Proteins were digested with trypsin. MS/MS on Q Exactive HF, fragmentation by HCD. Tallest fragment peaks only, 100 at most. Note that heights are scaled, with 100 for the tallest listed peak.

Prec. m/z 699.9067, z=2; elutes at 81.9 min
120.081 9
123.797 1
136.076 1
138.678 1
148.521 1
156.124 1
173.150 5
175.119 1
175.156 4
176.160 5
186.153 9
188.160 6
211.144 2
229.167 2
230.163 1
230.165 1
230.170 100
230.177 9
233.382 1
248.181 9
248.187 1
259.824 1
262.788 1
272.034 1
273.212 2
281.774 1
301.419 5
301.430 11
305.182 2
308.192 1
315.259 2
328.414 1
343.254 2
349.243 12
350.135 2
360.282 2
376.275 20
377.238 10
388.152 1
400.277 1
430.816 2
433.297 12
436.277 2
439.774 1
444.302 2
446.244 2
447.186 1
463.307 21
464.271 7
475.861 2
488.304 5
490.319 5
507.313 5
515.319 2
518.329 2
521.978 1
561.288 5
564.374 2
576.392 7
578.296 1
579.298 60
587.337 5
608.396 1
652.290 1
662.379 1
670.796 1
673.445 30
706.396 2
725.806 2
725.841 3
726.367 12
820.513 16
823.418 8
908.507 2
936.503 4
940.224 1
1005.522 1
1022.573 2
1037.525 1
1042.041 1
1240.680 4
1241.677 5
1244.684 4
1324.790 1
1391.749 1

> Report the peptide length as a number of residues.
Number of residues: 8.

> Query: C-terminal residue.
Lysine, i.e. K.

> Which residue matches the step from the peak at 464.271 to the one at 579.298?
Observed 115.027, residue mass 115.027, matched to aspartate (D).

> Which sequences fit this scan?
(tmt)-FSDFPLSK(tmt) [0.99]

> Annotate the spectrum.
imm F = 120.081, int. PL = 211.144, cleaved tag = 230.170, a1 = 349.243, int. SDF = 350.135, y1 = 376.275, b1 = 377.238, a2 = 436.277, int. SDFP = 447.186, y2 = 463.307, b2 = 464.271, b3-18 = 561.288, y3 = 576.392, b3 = 579.298, y4 = 673.445, b4 = 726.367, y5 = 820.513, b5 = 823.418, a6 = 908.507, b6 = 936.503, b7-18 = 1005.522, y7 = 1022.573

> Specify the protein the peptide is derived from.
Probable ATP-dependent RNA helicase DDX10 (Ddx10, Q80Y44), residues 71 to 78.

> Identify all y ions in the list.
y1, y2, y3, y4, y5 and y7.